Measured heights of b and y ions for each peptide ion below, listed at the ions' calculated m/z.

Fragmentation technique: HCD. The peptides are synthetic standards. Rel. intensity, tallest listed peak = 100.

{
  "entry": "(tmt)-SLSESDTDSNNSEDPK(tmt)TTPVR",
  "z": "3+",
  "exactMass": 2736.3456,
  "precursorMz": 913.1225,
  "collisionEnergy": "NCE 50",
  "data": [[317.202, 100.0, "b1"], [175.119, 72.0, "y1"], [430.286, 52.0, "b2"], [517.318, 49.0, "b3"], [848.420, 47.0, "b6"], [646.361, 44.0, "b4"], [1027.646, 39.0, "y7"], [371.240, 35.0, "y3"], [514.327, 23.0, "y7++"], [1064.495, 17.0, "b8"], [733.393, 15.0, "b5"], [472.288, 13.0, "y4"], [573.336, 11.0, "y5"], [274.187, 4.0, "y2"], [949.468, 4.0, "b7"], [1046.503, 4.0, "y17++"], [930.593, 2.0, "y6"], [1151.526, 2.0, "b9"], [1265.569, 2.0, "b10"]]
}

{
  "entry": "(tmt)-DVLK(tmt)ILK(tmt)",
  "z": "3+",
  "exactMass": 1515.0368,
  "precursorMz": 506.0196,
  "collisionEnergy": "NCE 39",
  "data": [[586.431, 100.0, "y6++"], [345.197, 93.0, "b1"], [376.276, 76.0, "y1"], [489.360, 67.0, "y2"], [602.444, 54.0, "y3"], [514.349, 47.0, "b5++"], [457.807, 46.0, "b4++"], [536.897, 42.0, "y5++"], [444.266, 41.0, "b2"], [570.891, 34.0, "b6++"], [557.350, 30.0, "b3"], [480.355, 21.0, "y4++"]]
}

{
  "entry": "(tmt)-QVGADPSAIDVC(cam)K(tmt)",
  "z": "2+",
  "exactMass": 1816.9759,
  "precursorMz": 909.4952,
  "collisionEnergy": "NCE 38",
  "data": [[700.383, 100.0, "b5"], [358.229, 77.0, "b1"], [1118.608, 50.0, "y8"], [635.375, 41.0, "y3"], [536.306, 32.0, "y2"], [457.297, 26.0, "b2"], [376.276, 23.0, "y1"], [514.319, 19.0, "b3"], [750.402, 19.0, "y4"], [585.356, 14.0, "b4"], [863.486, 8.0, "y5"], [1183.616, 7.0, "b10"], [934.523, 6.0, "y6"], [955.505, 6.0, "b8"], [1361.693, 6.0, "y11"], [884.468, 4.0, "b7"], [1021.555, 4.0, "y7"], [1460.762, 4.0, "y12"], [1068.589, 3.0, "b9"], [1233.635, 3.0, "y9"], [1282.684, 2.0, "b11"], [1304.672, 2.0, "y10"], [797.435, 1.0, "b6"]]
}

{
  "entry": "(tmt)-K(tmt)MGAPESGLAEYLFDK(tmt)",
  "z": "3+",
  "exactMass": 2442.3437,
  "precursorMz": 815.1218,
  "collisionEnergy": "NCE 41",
  "data": [[608.842, 100.0, "b8++"], [376.276, 97.0, "y1"], [638.371, 59.0, "y3"], [665.384, 53.0, "b9++"], [700.902, 43.0, "b10++"], [536.815, 42.0, "b6++"], [580.331, 36.0, "b7++"], [491.303, 35.0, "y2"], [423.767, 33.0, "b4++"], [751.455, 31.0, "y4"], [765.424, 29.0, "b11++"], [846.527, 26.0, "b4"], [388.249, 24.0, "b3++"], [587.428, 17.0, "b1"], [914.518, 16.0, "y5"], [775.490, 15.0, "b3"], [718.469, 8.0, "b2"], [1043.561, 8.0, "y6"], [1114.598, 7.0, "y7"], [1216.676, 7.0, "b8"], [359.738, 6.0, "b2++"], [472.294, 6.0, "b5++"], [1072.623, 5.0, "b6"], [846.955, 4.0, "b12++"], [294.218, 3.0, "b1++"], [1159.655, 3.0, "b7"]]
}

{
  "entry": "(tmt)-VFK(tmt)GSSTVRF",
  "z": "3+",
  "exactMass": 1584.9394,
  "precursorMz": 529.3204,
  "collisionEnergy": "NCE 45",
  "data": [[329.239, 100.0, "b1"], [532.829, 73.3, "b6++"], [583.353, 55.0, "b7++"], [489.313, 50.0, "b5++"], [555.827, 43.3, "y8++"], [445.797, 30.0, "b4++"], [476.307, 28.3, "b2"], [417.286, 26.7, "b3++"], [166.086, 23.3, "y1"], [632.887, 23.3, "b8++"], [753.389, 21.7, "y7"], [629.361, 20.0, "y9++"], [322.187, 18.3, "y2"], [421.256, 11.7, "y3"], [522.303, 8.3, "y4"], [696.367, 8.3, "y6"], [1110.647, 8.3, "y8"], [609.336, 5.0, "y5"]]
}

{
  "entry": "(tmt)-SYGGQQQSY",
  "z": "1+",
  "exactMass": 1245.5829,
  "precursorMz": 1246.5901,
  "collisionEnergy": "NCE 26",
  "data": [[978.484, 100.0, "b7"], [850.426, 70.0, "b6"], [1065.516, 70.0, "b8"], [722.367, 54.0, "b5"], [480.266, 25.0, "b2"], [537.287, 17.0, "b3"], [930.395, 17.0, "y8"], [594.308, 14.0, "b4"], [317.202, 12.0, "b1"], [767.332, 4.0, "y7"], [525.230, 3.0, "y4"], [269.113, 1.0, "y2"], [397.172, 1.0, "y3"]]
}

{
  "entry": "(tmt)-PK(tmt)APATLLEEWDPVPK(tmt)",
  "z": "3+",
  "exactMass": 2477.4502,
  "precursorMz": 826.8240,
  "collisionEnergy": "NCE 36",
  "data": [[473.328, 100.0, "y2"], [669.450, 43.0, "y4"], [569.373, 36.0, "b7++"], [690.437, 34.0, "b9++"], [754.958, 32.0, "b10++"], [512.831, 28.0, "b6++"], [625.915, 27.0, "b8++"], [905.511, 20.0, "b12++"], [376.276, 14.0, "y1"], [784.477, 9.0, "y5"], [462.308, 7.0, "b5++"], [572.397, 5.0, "y3"], [1024.656, 5.0, "b6"], [1137.740, 5.0, "b7"], [378.263, 4.0, "b3++"], [684.481, 4.0, "b2"], [1250.824, 4.0, "b8"], [1379.866, 4.0, "b9"], [1508.909, 4.0, "b10"], [237.168, 3.0, "y2++"], [923.608, 3.0, "b5"], [970.556, 3.0, "y6"], [342.744, 2.0, "b2++"], [847.998, 2.0, "b11++"], [1099.599, 2.0, "y7"], [1228.641, 2.0, "y8"], [1810.015, 1.0, "b12"]]
}

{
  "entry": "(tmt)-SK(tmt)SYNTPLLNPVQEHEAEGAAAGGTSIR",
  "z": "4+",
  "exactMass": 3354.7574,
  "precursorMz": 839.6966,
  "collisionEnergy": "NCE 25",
  "data": [[766.083, 100.0, "b16+++"], [788.959, 80.0, "b10++"], [832.776, 60.0, "b18+++"], [1060.538, 60.0, "y12"], [570.327, 40.0, "b6++"], [789.762, 40.0, "b17+++"], [860.458, 40.0, "y10"], [663.823, 20.0, "y14++"], [723.069, 20.0, "b15+++"], [731.937, 20.0, "b9++"], [875.462, 20.0, "b20+++"], [890.435, 20.0, "y18++"], [989.501, 20.0, "y11"], [1015.570, 20.0, "b14++"], [1109.067, 20.0, "y22++"], [1189.581, 20.0, "y13"]]
}

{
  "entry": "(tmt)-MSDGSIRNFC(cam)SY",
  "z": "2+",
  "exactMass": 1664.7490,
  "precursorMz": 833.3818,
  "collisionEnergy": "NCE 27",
  "data": [[563.270, 100.0, "b3"], [1103.494, 84.0, "y9"], [742.845, 31.0, "b11++"], [1305.553, 25.0, "y11"], [361.211, 23.0, "b1"], [699.329, 23.0, "b10++"], [820.407, 17.0, "b6"], [488.758, 13.0, "b7++"], [707.323, 13.0, "b5"], [545.779, 9.0, "b8++"], [429.144, 7.0, "y3"], [1218.521, 7.0, "y10"], [269.113, 6.0, "y2"], [448.243, 6.0, "b2"], [619.313, 5.0, "b9++"], [846.356, 5.0, "y6"], [182.081, 3.0, "y1"], [976.508, 3.0, "b7"], [576.212, 2.0, "y4"], [620.291, 2.0, "b4"], [1046.472, 2.0, "y8"]]
}

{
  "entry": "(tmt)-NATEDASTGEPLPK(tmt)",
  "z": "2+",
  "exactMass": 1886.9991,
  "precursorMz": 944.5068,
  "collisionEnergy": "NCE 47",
  "data": [[473.328, 100.0, "y2"], [344.213, 67.0, "b1"], [760.367, 49.0, "b5"], [415.250, 37.0, "b2"], [376.276, 28.0, "y1"], [516.298, 20.0, "b3"], [645.341, 13.0, "b4"], [831.405, 10.0, "b6"], [918.437, 6.0, "b7"], [683.465, 5.0, "y4"], [586.413, 3.0, "y3"], [1076.506, 3.0, "b9"], [1019.484, 2.0, "b8"], [1205.548, 1.0, "b10"]]
}

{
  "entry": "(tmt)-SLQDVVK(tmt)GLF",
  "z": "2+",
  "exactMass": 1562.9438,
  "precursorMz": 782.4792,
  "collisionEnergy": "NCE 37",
  "data": [[673.372, 100.0, "b4"], [643.398, 58.0, "b8++"], [614.887, 56.0, "b7++"], [699.940, 56.0, "b9++"], [772.440, 51.0, "b5"], [317.202, 48.0, "b1"], [693.450, 45.0, "y4"], [871.509, 38.0, "b6"], [891.586, 30.0, "y6"], [792.518, 29.0, "y5"], [430.286, 24.0, "b2"], [558.345, 24.0, "b3"], [1006.613, 17.0, "y7"], [1247.756, 12.0, "y9"], [1134.672, 10.0, "y8"]]
}

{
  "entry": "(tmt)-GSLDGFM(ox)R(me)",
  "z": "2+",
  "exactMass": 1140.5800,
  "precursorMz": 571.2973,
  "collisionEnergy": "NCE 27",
  "data": [[602.335, 100.0, "b4"], [540.260, 72.0, "y4"], [189.135, 14.0, "y1"], [487.308, 9.0, "b3"], [806.425, 8.0, "b6"], [953.460, 8.0, "b7"], [655.287, 6.0, "y5"], [374.224, 5.0, "b2"], [287.192, 3.0, "b1"], [659.356, 3.0, "b5"], [855.403, 1.0, "y7"]]
}